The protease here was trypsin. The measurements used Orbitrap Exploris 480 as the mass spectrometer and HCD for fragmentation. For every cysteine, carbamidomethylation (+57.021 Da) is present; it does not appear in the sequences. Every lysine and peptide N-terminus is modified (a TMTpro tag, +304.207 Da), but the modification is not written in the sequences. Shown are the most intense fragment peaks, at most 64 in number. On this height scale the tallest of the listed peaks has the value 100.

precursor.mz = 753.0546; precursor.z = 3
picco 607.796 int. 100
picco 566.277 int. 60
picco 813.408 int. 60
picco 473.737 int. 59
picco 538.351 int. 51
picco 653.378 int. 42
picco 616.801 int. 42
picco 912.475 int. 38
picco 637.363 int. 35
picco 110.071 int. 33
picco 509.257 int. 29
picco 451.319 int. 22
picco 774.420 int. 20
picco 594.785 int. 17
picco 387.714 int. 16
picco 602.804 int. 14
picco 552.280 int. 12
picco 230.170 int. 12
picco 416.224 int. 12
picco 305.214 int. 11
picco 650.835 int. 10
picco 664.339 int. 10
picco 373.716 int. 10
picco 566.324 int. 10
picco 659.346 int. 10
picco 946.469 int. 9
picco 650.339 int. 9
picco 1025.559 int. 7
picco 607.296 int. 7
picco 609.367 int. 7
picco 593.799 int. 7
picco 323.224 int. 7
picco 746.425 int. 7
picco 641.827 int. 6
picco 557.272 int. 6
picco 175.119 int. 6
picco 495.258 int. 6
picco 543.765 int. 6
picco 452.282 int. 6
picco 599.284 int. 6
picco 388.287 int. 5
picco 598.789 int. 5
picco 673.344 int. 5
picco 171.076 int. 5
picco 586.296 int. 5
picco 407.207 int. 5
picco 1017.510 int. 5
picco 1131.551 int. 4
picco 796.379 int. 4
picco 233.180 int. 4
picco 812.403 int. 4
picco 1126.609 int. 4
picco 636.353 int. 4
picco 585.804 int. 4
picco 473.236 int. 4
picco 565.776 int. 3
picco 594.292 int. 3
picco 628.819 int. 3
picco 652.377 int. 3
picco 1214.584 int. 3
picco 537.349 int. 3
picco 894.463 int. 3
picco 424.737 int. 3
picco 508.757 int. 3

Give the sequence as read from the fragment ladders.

The 3+ precursor ion, m/z 753.0546, has neutral mass 2256.142 Da.

Start at 19.018 (water plus a proton) and follow the y series from the C-terminus:
y1 451.319: +432.301 = K(+304.21)
y2 538.351: +87.032 = S
y3 653.378: +115.027 = a gap consistent with D
y4 813.408: +160.030 = C(+57.02)
y5 912.475: +99.067 = V
y6 1025.559: +113.084 = L/I
y7 1126.609: +101.050 = T
What is left from the last y ion to MH+: 1130.54 = unidentified residues

b ladder from the N-terminus, baseline proton = 1.007:
b1 452.282: +451.275 = F with the terminal +304.21
b2 566.324: +114.042 = N
b3 637.363: +71.039 = A
b4 774.420: +137.057 = H
b6 946.469: +172.049 = a gap consistent with D + G
b7 1017.510: +71.041 = A
b8 1131.551: +114.041 = N

So far the sequence reads FNAH[gap 172.049]ANTLVC[gap 115.027]SK, with masses in place of the unread parts. Each L may be isoleucine.

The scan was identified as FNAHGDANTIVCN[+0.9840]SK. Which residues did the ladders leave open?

GD accounts for the 172.049 gap (calc. 172.048).
N[+0.9840] accounts for the 115.027 gap (calc. 115.027).
Its calculated mass is 2256.145 Da, and the precursor gives 2256.142.

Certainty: 99%
Fragment annotation:
* 110.071 = immonium H
* 305.214 = tag ion
* 387.714 = b4(2+)
* 407.207 = y4(2+)
* 416.224 = b5(2+)
* 451.319 = y1
* 452.282 = b1
* 473.737 = b6(2+)
* 509.257 = b7(2+)
* 538.351 = y2
* 557.272 = b8-H2O(2+)
* 566.277 = b8(2+)
* 566.324 = b2
* 607.796 = b9-H2O(2+)
* 609.367 = a3
* 616.801 = b9(2+)
* 636.353 = y3-NH3
* 637.363 = b3
* 653.378 = y3
* 664.339 = b10-H2O(2+)
* 673.344 = b10(2+)
* 746.425 = a4
* 774.420 = b4
* 796.379 = y4-NH3
* 813.408 = y4
* 894.463 = y5-H2O
* 912.475 = y5
* 946.469 = b6
* 1017.510 = b7
* 1025.559 = y6
* 1126.609 = y7
* 1131.551 = b8
* 1214.584 = b9-H2O